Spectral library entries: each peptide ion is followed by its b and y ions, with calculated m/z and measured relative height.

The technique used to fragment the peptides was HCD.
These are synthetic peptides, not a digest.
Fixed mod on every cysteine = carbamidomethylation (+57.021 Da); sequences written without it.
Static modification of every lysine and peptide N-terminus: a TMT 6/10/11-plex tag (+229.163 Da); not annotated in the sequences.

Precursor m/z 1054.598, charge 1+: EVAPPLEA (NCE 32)
m/z=219.098, i=1, annotation=y2
m/z=359.213, i=28, annotation=b1
m/z=429.234, i=11, annotation=y4
m/z=458.281, i=50, annotation=b2
m/z=526.287, i=100, annotation=y5
m/z=529.318, i=96, annotation=b3
m/z=597.324, i=3, annotation=y6
m/z=626.371, i=14, annotation=b4
m/z=836.508, i=5, annotation=b6
m/z=965.551, i=8, annotation=b7

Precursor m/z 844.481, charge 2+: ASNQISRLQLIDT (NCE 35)
m/z=235.092, i=2, annotation=y2
m/z=301.207, i=11, annotation=b1
m/z=388.239, i=6, annotation=b2
m/z=493.783, i=11, annotation=b7(2+)
m/z=502.282, i=6, annotation=b3
m/z=550.325, i=3, annotation=b8(2+)
m/z=614.354, i=28, annotation=b9(2+)
m/z=630.341, i=16, annotation=b4
m/z=670.896, i=28, annotation=b10(2+)
m/z=694.381, i=1, annotation=y12(2+)
m/z=727.438, i=26, annotation=b11(2+)
m/z=743.425, i=13, annotation=b5
m/z=784.952, i=100, annotation=b12(2+)
m/z=830.457, i=5, annotation=b6
m/z=858.504, i=2, annotation=y7
m/z=945.536, i=5, annotation=y8
m/z=986.558, i=2, annotation=b7
m/z=1058.620, i=5, annotation=y9
m/z=1099.642, i=2, annotation=b8
m/z=1186.679, i=3, annotation=y10
m/z=1227.701, i=3, annotation=b9
m/z=1300.722, i=4, annotation=y11
m/z=1340.785, i=3, annotation=b10
m/z=1387.754, i=8, annotation=y12

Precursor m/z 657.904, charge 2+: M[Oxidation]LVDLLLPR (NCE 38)
m/z=175.119, i=13, annotation=y1
m/z=272.172, i=24, annotation=y2
m/z=377.206, i=8, annotation=b1
m/z=385.256, i=6, annotation=y3
m/z=490.290, i=3, annotation=b2
m/z=498.340, i=4, annotation=y4
m/z=589.358, i=3, annotation=b3
m/z=611.424, i=100, annotation=y5
m/z=704.385, i=18, annotation=b4
m/z=726.451, i=9, annotation=y6
m/z=817.469, i=12, annotation=b5
m/z=825.519, i=11, annotation=y7
m/z=930.553, i=11, annotation=b6
m/z=938.603, i=18, annotation=y8
m/z=1043.637, i=4, annotation=b7

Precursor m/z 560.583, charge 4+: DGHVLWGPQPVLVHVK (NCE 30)
m/z=270.142, i=49, annotation=b3(2+)
m/z=306.705, i=19, annotation=y3(2+)
m/z=319.677, i=100, annotation=b4(2+)
m/z=345.197, i=3, annotation=b1
m/z=356.239, i=5, annotation=y4(2+)
m/z=376.219, i=47, annotation=b5(2+)
m/z=376.276, i=31, annotation=y1
m/z=402.219, i=3, annotation=b2
m/z=412.781, i=5, annotation=y5(2+)
m/z=415.934, i=17, annotation=y9(3+)
m/z=434.941, i=2, annotation=y10(3+)
m/z=469.258, i=16, annotation=b6(2+)
m/z=475.344, i=27, annotation=y2
m/z=496.968, i=11, annotation=y11(3+)
m/z=497.769, i=56, annotation=b7(2+)
m/z=510.842, i=66, annotation=y7(2+)
m/z=539.278, i=68, annotation=b3
m/z=546.295, i=5, annotation=b8(2+)
m/z=588.996, i=5, annotation=b14(3+)
m/z=610.325, i=35, annotation=b9(2+)
m/z=612.403, i=41, annotation=y3
m/z=623.398, i=47, annotation=y9(2+)
m/z=638.346, i=29, annotation=b4
m/z=651.908, i=92, annotation=y10(2+)
m/z=708.385, i=14, annotation=b11(2+)
m/z=711.471, i=15, annotation=y4
m/z=744.948, i=81, annotation=y11(2+)
m/z=751.430, i=31, annotation=b5
m/z=764.927, i=9, annotation=b12(2+)
m/z=801.490, i=17, annotation=y12(2+)
m/z=814.462, i=4, annotation=b13(2+)
m/z=824.556, i=8, annotation=y5
m/z=937.509, i=6, annotation=b6
m/z=994.531, i=6, annotation=b7
m/z=1020.677, i=20, annotation=y7

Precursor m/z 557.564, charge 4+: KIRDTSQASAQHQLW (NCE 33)
m/z=205.097, i=51, annotation=y1
m/z=294.218, i=2, annotation=b1(2+)
m/z=318.181, i=19, annotation=y2
m/z=324.552, i=7, annotation=b4(3+)
m/z=387.245, i=2, annotation=b6(3+)
m/z=429.931, i=19, annotation=b7(3+)
m/z=453.610, i=20, annotation=b8(3+)
m/z=482.621, i=24, annotation=b9(3+)
m/z=486.324, i=4, annotation=b4(2+)
m/z=506.300, i=25, annotation=b10(3+)
m/z=548.986, i=100, annotation=b11(3+)
m/z=583.299, i=5, annotation=y4
m/z=594.672, i=52, annotation=b12(3+)
m/z=637.358, i=34, annotation=b13(3+)
m/z=644.393, i=11, annotation=b7(2+)
m/z=675.053, i=4, annotation=b14(3+)
m/z=679.911, i=11, annotation=b8(2+)
m/z=723.427, i=22, annotation=b9(2+)
m/z=758.946, i=38, annotation=b10(2+)
m/z=822.975, i=82, annotation=b11(2+)
m/z=891.505, i=5, annotation=b12(2+)

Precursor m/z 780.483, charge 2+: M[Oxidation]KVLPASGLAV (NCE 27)
m/z=189.123, i=4, annotation=y2
m/z=377.206, i=1, annotation=b1
m/z=446.261, i=2, annotation=y5
m/z=522.338, i=1, annotation=b5(2+)
m/z=557.857, i=11, annotation=b6(2+)
m/z=601.373, i=13, annotation=b7(2+)
m/z=614.351, i=15, annotation=y7
m/z=629.883, i=26, annotation=b8(2+)
m/z=686.425, i=94, annotation=b9(2+)
m/z=721.944, i=100, annotation=b10(2+)
m/z=727.435, i=2, annotation=y8
m/z=833.532, i=2, annotation=b3
m/z=946.616, i=9, annotation=b4
m/z=1114.706, i=2, annotation=b6

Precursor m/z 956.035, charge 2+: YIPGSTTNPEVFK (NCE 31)
m/z=376.276, i=17, annotation=y1
m/z=393.234, i=77, annotation=b1
m/z=506.318, i=100, annotation=b2
m/z=523.344, i=19, annotation=y2
m/z=603.370, i=1, annotation=b3
m/z=622.413, i=9, annotation=y3
m/z=660.392, i=2, annotation=b4
m/z=703.380, i=9, annotation=y11(2+)
m/z=747.424, i=2, annotation=b5
m/z=759.922, i=4, annotation=y12(2+)
m/z=848.508, i=19, annotation=y5
m/z=949.519, i=2, annotation=b7
m/z=962.551, i=3, annotation=y6
m/z=1063.562, i=7, annotation=b8
m/z=1164.646, i=1, annotation=y8
m/z=1289.657, i=1, annotation=b10
m/z=1388.726, i=1, annotation=b11
m/z=1405.752, i=10, annotation=y11

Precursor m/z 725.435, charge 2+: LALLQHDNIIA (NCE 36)
m/z=203.139, i=1, annotation=y2
m/z=343.254, i=8, annotation=b1
m/z=414.291, i=12, annotation=b2
m/z=453.292, i=16, annotation=b6(2+)
m/z=510.806, i=95, annotation=b7(2+)
m/z=527.375, i=33, annotation=b3
m/z=567.827, i=100, annotation=b8(2+)
m/z=624.369, i=20, annotation=b9(2+)
m/z=640.460, i=32, annotation=b4
m/z=768.518, i=48, annotation=b5
m/z=905.577, i=2, annotation=b6
m/z=1020.604, i=2, annotation=b7